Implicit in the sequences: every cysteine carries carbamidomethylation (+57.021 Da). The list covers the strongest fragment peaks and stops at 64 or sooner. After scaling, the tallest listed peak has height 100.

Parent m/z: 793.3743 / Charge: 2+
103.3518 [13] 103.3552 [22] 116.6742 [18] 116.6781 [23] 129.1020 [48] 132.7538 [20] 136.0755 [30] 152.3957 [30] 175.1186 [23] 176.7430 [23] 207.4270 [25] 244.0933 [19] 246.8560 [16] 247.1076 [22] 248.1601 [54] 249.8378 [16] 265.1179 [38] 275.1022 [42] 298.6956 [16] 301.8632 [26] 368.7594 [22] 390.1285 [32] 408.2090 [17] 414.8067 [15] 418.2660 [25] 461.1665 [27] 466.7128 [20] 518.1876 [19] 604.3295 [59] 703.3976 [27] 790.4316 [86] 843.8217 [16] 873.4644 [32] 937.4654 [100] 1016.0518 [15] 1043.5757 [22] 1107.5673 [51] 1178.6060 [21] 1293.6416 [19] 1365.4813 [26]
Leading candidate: EYDAGIM[Oxidation]SVGEGITK (prob. 0.99)
Modifications: oxidation on M7; Formula: C67H108N16O26S; Monoisotopic mass: 1584.7341 Da; Mass error: -0.1 ppm; Explained intensity: 64%; Observed mass: 1584.734 Da; Residues whose order the peaks leave open: E1-Y2, G5-I6, G10-E11, G12-I13, T14-K15
Peak annotations: {"129.1020": "y1-H2O+", "136.0755": "imm Y", "244.0933": "internal DAG", "248.1601": "y2+", "265.1179": "a2+", "275.1022": "b2-H2O+", "390.1285": "b3-H2O+", "418.2660": "y4+", "461.1665": "b4-H2O+", "518.1876": "b5-H2O+", "604.3295": "y6+", "703.3976": "y7+", "790.4316": "y8+", "873.4644": "y9-CH4SO+", "937.4654": "y9+", "1043.5757": "y11-CH4SO+", "1107.5673": "y11+", "1178.6060": "y12+", "1293.6416": "y13+"}

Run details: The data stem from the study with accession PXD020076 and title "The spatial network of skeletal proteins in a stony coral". Sample from Stylophora pistillata. For digestion, trypsin was used. The spectra were recorded on Q Exactive HF.